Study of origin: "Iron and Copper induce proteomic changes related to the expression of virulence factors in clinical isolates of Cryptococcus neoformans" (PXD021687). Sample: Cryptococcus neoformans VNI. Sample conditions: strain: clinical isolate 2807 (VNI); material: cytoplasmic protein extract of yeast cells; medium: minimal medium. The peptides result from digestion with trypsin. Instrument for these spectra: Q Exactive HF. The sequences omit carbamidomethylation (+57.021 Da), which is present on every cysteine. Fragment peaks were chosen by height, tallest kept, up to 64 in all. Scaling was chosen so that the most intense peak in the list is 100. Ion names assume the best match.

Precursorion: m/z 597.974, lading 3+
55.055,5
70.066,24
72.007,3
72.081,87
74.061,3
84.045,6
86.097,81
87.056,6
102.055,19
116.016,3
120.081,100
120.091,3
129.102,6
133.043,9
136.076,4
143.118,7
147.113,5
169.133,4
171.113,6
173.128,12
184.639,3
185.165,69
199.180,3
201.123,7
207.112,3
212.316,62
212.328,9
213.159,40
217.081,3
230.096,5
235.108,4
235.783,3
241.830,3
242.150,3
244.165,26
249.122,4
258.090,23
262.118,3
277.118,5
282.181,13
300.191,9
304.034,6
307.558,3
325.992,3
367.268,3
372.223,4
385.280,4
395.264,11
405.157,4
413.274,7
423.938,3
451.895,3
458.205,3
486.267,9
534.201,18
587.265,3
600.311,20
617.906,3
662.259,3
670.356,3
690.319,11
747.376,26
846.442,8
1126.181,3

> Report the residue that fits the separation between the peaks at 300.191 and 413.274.
The gap amounts to 113.083; the matching residue is leucine or isoleucine (L/I) at residue mass 113.084.

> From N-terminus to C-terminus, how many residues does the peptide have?
A total of 15 residues.

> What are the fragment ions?
imm. F: 120.081
imm. V: 72.081
imm. L/I: 86.097
a2: 185.165
b2: 213.159
y2: 244.165
y6: 747.376
imm. P: 70.066
int. PC: 258.090
y5: 600.311
imm. E: 102.055
int. PCFE: 534.201
b3-H2O: 282.181
int. SL-CO: 173.128
y11++: 690.319
b4-H2O: 395.264
imm. C(cam): 133.043
b3: 300.191
y4: 486.267
y7: 846.442
int. SL: 201.123
b4: 413.274
imm. N: 87.056
y1-H2O: 129.102
imm. E-H2O: 84.045
int. FE: 277.118
y1: 147.113
int. PC-CO: 230.096
int. PCF: 405.157
a4: 385.280
y3: 372.223
int. FE-CO: 249.122
y1++: 74.061
b6: 670.356
int. FN: 262.118
int. SLPC: 458.205

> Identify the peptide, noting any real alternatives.
LVSLPCFEVFNNQPK
Confidence in the match: high

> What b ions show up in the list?
b2, b3, b4 and b6.

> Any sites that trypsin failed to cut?
No.

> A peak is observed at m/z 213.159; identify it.
Ion b2 is the peak at m/z 213.159: the first 2 residues (LV), charge 1+.

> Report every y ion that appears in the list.
y1, y2, y3, y4, y5, y6, y7 and y11.